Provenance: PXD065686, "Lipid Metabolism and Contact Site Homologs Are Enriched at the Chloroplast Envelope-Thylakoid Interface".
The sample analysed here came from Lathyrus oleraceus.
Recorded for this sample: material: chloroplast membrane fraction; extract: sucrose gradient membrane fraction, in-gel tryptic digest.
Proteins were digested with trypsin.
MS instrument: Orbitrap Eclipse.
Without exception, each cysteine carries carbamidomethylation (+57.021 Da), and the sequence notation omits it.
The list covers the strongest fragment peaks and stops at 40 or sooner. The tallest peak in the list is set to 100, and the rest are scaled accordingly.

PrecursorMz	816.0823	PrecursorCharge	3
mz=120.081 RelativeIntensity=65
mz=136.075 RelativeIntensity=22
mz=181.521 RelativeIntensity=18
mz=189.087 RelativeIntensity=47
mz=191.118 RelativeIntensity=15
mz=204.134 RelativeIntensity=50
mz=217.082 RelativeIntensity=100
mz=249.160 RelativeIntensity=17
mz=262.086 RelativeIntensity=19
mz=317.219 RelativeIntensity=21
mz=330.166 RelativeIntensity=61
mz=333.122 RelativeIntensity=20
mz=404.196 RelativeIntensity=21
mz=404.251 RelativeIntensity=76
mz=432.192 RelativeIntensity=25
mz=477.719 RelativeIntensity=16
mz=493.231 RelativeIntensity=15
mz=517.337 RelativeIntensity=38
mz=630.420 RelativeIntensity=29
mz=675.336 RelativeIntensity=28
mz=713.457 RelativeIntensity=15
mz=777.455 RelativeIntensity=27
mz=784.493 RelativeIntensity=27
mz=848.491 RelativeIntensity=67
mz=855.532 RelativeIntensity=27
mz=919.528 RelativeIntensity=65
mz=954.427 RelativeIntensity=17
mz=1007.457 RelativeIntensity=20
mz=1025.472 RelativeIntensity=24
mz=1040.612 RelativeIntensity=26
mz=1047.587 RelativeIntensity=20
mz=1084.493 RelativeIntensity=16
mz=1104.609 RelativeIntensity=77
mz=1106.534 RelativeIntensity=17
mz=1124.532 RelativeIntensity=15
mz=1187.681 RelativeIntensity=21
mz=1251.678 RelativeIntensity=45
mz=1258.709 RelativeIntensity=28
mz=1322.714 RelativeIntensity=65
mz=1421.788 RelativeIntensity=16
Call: SEIYTVNM[+15.9949]AVAFGQAAM[+15.9949]LLSLGK, 0.99
Modifications: oxidation on M8 and oxidation on M17 | Elemental formula: C108H176N26O34S2 | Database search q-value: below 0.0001 | Source protein: ATP-dependent Clp protease proteolytic subunit (KIW84_065795, A0A9D5AAQ2) | Residues: 227-249 | Species: Pisum sativum | Observed mass: 2445.225 Da | Residues whose order the peaks leave open: S1-E2, T5-M8, G22-K23
Annotation:
217.08  b(2)
1104.61  y(11)
404.25  y(4)
848.49  y(8)
120.08  imm. F
919.53  y(9)
1322.71  y(13)
330.17  b(3)
204.13  y(2)
189.09  a(2)
1251.68  y(12)
517.34  y(5)
630.42  y(6)
675.34  b(6)-H2O
1258.71  y(13)-CH4SO
777.46  y(7)
855.53  y(9)-CH4SO
784.49  y(8)-CH4SO
1040.61  y(11)-CH4SO
432.19  internal-VNM[+15.9949]A
1025.47  b(9)
136.08  imm. Y
404.20  internal-AFGQ
317.22  y(3)
1187.68  y(12)-CH4SO
1007.46  b(9)-H2O
333.12  internal-NM[+15.9949]A
1047.59  y(10)
262.09  internal-NM[+15.9949]
954.43  b(8)
1421.79  y(14)
713.46  y(7)-CH4SO
1124.53  b(10)
493.23  b(4)